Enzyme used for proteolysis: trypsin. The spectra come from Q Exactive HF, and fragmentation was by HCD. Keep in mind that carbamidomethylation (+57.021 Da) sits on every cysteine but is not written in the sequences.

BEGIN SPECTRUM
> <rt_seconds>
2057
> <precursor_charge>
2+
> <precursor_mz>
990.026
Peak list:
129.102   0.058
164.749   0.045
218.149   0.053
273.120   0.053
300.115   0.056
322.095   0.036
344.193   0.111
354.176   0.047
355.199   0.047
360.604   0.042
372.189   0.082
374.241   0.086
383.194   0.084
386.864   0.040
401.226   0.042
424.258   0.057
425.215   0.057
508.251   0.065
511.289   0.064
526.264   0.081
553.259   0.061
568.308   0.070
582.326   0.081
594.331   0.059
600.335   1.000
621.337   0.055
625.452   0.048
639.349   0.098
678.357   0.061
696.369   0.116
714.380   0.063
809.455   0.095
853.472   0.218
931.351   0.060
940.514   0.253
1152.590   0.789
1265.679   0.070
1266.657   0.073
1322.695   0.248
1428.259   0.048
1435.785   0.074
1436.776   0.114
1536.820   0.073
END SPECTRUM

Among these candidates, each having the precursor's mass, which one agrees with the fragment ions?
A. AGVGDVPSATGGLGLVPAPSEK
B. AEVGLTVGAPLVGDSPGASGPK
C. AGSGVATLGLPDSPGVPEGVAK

Choice C, AGSGVATLGLPDSPGVPEGVAK. Matched b and y ions per candidate: 0 for A, 0 for B and 13 for C.

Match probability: 0.99
Interpreted peaks:
mz,ion
129.102,y1-H2O
218.149,y2
273.120,b4
344.193,a5
354.176,b5-H2O
372.189,b5
374.241,y4
383.194,internal GLPD
425.215,b6-H2O
526.264,b7-H2O
553.259,internal PDSPGV
582.326,y6-H2O
600.335,y6
639.349,b8-H2O
696.369,b9-H2O
714.380,b9
809.455,b10-H2O
853.472,y9
940.514,y10
1152.590,y12
1265.679,y13
1322.695,y14
1435.785,y15
1436.776,y15+i
1536.820,y16